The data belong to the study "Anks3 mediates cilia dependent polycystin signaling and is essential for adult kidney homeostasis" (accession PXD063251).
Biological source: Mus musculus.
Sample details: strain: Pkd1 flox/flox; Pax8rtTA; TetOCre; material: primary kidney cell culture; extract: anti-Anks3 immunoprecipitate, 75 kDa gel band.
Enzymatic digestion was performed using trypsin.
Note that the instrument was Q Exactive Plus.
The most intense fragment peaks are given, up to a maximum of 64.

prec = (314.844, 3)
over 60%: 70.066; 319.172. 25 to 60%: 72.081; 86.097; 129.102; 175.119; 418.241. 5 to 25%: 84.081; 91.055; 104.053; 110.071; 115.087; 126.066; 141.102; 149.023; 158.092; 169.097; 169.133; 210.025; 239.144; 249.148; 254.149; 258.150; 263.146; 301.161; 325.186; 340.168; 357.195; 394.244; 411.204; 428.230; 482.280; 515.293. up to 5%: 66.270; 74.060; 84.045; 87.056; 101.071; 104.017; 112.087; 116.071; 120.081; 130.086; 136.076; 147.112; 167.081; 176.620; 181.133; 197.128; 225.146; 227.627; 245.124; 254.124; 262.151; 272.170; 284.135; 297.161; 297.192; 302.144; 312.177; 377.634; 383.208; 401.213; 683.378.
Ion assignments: P immonium at 70.07; V immonium at 72.08; K-NH3 immonium at 84.08; M immonium at 104.05; R-NH3 immonium at 112.09; int PA-CO at 141.10; y1-NH3 at 158.09; int PA at 169.10; int PV-CO at 169.13; y1 at 175.12; int PV at 197.13; y2-NH3 at 245.12; int PVG at 254.15; y5 2+ at 258.15; y2 at 262.15; b5 2+ at 263.15; int KPA at 297.19; y3-H2O at 301.16; y3-NH3 at 302.14; y3 at 319.17; int APVG at 325.19; b3-NH3 at 340.17; b3 at 357.20; int KPAP at 394.24; y4-NH3 at 401.21; b4-NH3 at 411.20; y4 at 418.24; b4 at 428.23; y5 at 515.29; y7 at 683.38
Match: MKPAPVGSR
Probability: 0.98
Chemical formula: C40H71N13O11S | Intensity explained: 65% | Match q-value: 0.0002 | Neutral mass: 941.510 Da | Specificity: one end was not made by the enzyme | Residues the ladder does not order: M1-K2